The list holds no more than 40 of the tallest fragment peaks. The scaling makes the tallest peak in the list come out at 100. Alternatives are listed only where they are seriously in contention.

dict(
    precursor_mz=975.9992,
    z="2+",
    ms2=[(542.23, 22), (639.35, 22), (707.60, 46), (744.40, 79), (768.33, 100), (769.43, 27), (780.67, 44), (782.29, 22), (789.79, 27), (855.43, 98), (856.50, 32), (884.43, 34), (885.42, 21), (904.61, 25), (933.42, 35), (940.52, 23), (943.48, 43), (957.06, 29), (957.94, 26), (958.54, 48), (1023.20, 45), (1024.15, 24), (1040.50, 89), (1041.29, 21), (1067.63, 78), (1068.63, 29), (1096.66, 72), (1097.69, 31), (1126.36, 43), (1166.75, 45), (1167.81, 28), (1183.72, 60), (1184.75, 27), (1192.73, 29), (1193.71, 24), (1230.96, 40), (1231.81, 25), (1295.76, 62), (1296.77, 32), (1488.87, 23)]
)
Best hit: KGEQNVEVVISPEYMTK 0.90
Modified residues: none | Elemental formula: C85H139N21O29S | Calculated mass: 1949.9768 Da | Precursor error: +3.6 ppm | Backbone bonds with an ion: 6 of 16 | Source protein: Uncharacterized protein (CHLRE_03g182600v5, A8JH69) | Organism: Chlamydomonas reinhardtii | Order not shown by the fragments: K1-V6, V9-I10, P12-E13, Y14-K17
Fragment ions:
542.23: y4
639.35: b6-NH3
768.33: y6
769.43: y6 iso1
855.43: y7
856.50: y7 iso1
884.43: b8
885.42: b8 iso1
1067.63: y9
1068.63: y9 iso1
1096.66: b10
1097.69: b10 iso1
1166.75: y10
1167.81: y10 iso1
1183.72: b11
1184.75: b11 iso1
1295.76: y11
1296.77: y11 iso1

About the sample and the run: The biological material was derived from Chlamydomonas reinhardtii. Conditions of this sample: run type: fraction series; strain: UTEX 2337 (cell wall-less); material: whole cells; extract: nuclear extract (CelLytic PN kit); method: size exclusion fractionation (BioSep-SEC-s4000), Orbitrap Fusion; fraction: 27. Proteins were subjected to digestion with trypsin. The fragment scans are low resolution (about ±0.5 m/z).